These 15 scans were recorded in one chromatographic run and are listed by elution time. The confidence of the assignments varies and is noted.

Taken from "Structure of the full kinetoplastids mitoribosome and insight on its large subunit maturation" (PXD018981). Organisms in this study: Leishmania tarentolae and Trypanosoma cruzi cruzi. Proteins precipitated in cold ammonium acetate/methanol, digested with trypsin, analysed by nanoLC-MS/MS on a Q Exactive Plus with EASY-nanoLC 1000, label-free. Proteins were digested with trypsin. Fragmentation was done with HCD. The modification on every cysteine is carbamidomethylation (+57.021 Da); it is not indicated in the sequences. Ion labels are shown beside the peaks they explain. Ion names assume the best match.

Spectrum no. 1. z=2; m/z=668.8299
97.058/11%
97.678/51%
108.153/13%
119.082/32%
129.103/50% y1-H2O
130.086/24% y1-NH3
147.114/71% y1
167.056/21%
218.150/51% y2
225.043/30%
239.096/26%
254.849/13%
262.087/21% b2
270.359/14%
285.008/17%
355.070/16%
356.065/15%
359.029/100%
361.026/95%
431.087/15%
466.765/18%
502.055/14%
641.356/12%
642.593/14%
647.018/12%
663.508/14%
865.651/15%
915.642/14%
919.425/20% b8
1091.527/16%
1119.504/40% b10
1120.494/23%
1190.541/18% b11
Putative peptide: TCTATRVEAEAK
Confidence: 0.80
Other candidates: nothing close

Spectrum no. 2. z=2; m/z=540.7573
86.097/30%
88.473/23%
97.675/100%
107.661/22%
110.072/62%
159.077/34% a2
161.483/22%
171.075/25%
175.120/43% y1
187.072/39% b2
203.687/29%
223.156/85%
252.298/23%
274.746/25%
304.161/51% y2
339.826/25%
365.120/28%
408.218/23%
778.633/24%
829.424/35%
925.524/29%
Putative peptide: DAASFREER
Confidence: 0.50
Other candidates: nothing close

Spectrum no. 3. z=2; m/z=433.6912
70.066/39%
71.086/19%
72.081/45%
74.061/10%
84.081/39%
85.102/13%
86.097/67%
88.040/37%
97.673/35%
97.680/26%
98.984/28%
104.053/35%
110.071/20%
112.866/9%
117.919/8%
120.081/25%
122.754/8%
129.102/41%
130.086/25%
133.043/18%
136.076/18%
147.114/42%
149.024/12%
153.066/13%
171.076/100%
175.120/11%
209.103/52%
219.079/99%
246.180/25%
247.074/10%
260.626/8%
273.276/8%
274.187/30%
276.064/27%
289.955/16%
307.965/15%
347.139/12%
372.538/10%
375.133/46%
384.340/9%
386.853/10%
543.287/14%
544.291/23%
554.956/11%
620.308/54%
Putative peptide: unidentified

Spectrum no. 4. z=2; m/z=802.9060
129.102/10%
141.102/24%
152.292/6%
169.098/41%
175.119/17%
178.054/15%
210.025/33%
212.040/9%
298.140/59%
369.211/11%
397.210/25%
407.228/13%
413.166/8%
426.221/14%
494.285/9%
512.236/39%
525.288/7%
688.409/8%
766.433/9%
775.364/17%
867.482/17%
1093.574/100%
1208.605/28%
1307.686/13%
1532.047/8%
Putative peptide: unknown

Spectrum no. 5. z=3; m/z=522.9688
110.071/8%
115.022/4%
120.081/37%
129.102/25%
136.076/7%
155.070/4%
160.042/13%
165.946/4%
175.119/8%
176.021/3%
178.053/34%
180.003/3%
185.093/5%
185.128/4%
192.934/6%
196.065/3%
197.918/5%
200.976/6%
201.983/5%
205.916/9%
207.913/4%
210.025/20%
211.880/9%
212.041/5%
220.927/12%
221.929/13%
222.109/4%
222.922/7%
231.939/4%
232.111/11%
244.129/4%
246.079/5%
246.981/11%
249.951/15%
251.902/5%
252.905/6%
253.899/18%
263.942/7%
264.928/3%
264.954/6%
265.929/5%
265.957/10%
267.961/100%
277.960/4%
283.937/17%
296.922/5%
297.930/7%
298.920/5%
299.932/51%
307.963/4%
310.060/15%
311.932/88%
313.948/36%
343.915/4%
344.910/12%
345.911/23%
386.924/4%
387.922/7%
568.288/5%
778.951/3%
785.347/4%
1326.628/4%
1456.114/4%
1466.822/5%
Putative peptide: none found

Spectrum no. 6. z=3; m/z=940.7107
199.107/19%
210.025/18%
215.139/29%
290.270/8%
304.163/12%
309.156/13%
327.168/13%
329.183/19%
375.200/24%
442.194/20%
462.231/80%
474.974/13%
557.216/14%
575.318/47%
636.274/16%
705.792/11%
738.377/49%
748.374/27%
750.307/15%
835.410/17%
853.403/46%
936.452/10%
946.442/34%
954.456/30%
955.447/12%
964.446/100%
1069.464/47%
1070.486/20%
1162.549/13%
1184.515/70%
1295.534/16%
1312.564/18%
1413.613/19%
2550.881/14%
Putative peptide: not identified

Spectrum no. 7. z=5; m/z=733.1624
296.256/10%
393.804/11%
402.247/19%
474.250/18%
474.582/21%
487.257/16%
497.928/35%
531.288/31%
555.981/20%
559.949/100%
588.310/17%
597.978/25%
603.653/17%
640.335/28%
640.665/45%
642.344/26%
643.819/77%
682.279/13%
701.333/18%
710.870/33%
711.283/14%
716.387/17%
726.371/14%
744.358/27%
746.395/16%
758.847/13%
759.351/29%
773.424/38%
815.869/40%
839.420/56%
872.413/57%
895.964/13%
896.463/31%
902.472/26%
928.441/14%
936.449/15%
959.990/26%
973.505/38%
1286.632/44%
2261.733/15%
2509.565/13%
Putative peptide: no confident match

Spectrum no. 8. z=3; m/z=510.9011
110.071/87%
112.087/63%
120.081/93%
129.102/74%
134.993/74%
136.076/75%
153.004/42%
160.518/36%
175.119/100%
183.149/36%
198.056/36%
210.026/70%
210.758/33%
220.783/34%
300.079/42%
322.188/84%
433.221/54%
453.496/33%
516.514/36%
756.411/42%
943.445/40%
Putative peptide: no reliable match

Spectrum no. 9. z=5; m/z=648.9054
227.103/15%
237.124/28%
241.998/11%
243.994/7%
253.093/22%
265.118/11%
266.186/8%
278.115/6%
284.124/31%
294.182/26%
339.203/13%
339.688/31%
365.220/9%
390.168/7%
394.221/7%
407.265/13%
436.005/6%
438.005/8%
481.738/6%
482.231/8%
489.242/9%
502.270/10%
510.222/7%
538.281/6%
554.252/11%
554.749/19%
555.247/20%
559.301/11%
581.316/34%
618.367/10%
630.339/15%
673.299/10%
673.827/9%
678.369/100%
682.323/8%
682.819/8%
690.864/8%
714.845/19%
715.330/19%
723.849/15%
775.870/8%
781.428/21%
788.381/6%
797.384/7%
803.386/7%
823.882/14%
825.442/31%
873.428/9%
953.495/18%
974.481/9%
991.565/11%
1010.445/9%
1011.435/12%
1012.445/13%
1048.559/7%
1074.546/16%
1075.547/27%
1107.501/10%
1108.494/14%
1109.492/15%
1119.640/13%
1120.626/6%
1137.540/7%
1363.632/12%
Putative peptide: no peptide assigned

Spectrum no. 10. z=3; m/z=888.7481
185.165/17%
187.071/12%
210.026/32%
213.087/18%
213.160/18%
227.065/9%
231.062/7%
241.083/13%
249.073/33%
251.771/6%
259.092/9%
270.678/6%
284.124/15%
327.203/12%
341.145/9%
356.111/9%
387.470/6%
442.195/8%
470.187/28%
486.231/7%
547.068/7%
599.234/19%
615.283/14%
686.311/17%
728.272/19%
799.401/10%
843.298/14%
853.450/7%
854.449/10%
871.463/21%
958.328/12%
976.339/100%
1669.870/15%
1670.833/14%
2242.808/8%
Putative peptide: none found

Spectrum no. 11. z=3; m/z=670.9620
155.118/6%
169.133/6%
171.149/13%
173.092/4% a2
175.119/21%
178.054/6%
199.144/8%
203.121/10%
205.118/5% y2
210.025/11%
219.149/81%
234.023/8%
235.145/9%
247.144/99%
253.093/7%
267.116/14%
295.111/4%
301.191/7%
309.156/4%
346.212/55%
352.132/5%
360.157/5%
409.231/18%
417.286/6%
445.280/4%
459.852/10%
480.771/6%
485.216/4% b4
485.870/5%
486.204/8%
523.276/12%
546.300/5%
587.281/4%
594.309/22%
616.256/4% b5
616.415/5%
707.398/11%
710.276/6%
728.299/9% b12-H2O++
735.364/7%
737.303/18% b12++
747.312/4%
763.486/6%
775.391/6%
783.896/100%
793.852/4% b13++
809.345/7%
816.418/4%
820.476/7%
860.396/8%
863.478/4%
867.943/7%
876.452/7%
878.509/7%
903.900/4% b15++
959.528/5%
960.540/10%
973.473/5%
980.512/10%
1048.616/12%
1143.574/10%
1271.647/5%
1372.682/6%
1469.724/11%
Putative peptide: EAFHMHYGTFHDLYGVS
Confidence: 0.55
Other candidates: nothing close

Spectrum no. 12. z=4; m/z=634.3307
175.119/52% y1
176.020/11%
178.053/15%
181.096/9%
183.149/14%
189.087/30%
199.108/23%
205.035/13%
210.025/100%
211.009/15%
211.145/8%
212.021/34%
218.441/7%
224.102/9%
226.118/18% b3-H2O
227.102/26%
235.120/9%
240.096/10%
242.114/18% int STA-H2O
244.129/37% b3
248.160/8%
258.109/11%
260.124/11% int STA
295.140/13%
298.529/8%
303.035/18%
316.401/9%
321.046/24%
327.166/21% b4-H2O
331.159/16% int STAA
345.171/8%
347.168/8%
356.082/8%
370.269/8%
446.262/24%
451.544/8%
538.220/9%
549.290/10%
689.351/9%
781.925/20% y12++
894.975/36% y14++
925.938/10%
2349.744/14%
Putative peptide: GVSTSTAAAPEPHEDVEWLLLRR
Confidence: 0.60
Other candidates: nothing close

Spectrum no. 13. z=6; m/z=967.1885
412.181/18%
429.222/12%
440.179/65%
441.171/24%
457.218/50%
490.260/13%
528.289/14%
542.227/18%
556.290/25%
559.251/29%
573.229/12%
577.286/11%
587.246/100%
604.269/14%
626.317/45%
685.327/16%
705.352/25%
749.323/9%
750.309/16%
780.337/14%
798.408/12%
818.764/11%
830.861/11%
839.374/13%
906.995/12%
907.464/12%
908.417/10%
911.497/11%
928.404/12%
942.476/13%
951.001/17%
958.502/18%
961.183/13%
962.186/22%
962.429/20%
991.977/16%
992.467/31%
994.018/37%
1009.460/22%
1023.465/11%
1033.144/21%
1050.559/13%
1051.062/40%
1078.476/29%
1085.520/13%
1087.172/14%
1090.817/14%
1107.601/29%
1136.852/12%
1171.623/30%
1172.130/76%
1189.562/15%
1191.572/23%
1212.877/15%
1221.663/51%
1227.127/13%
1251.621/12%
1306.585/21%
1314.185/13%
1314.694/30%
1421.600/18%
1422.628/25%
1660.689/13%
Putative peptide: unidentified

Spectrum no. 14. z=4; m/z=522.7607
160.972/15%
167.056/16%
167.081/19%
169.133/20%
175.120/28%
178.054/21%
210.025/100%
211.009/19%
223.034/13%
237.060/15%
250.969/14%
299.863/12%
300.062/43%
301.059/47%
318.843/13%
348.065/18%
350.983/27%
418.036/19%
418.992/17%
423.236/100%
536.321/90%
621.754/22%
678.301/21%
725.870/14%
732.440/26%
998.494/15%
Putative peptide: no reliable match

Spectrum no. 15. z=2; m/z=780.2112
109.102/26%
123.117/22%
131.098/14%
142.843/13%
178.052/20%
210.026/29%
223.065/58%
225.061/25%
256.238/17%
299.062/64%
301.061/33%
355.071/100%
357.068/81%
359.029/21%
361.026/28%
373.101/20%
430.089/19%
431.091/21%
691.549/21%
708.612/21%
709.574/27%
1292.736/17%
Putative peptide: unassigned